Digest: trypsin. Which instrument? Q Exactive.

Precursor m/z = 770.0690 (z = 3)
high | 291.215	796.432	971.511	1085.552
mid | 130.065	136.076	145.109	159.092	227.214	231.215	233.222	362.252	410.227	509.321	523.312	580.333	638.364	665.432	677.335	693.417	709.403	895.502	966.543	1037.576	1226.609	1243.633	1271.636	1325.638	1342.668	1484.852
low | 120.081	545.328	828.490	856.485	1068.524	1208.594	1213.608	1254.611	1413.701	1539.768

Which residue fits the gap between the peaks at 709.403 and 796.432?
The step is 87.029; serine (S) has residue mass 87.032 and matches it.

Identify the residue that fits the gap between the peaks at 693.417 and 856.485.
The step is 163.068; tyrosine (Y) has residue mass 163.063 and matches it.

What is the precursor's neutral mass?
2307.185 Da, calculated as (m/z − 1.00728) × 3.

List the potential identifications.
[iTRAQ4plex]-QHIGLYDNWAAVSAEFAK[iTRAQ4plex] (99%)

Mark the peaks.
b8+ = 1085.552; y6+ = 796.432; b7+ = 971.511; y1+ = 291.215; imm W = 159.092; b9+ = 1271.636; y3+ = 509.321; y2+ = 362.252; b5+ = 693.417; a9+ = 1243.633; y8+ = 966.543; y5+ = 709.403; b2+ = 410.227; b3+ = 523.312; y4+ = 638.364; b4+ = 580.333; b10+ = 1342.668; y7+ = 895.502; b10-NH3+ = 1325.638; y9+ = 1037.576; imm Y = 136.076; intact tag = 145.109; b11+ = 1413.701; b6+ = 856.485; b9-NH3+ = 1254.611; imm F = 120.081; b8-NH3+ = 1068.524; a6+ = 828.490

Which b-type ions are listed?
b2, b3, b4, b5, b6, b7, b8, b9, b10 and b11.

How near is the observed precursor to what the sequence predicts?
The calculated m/z is 770.0703, so the error is -1.7 ppm.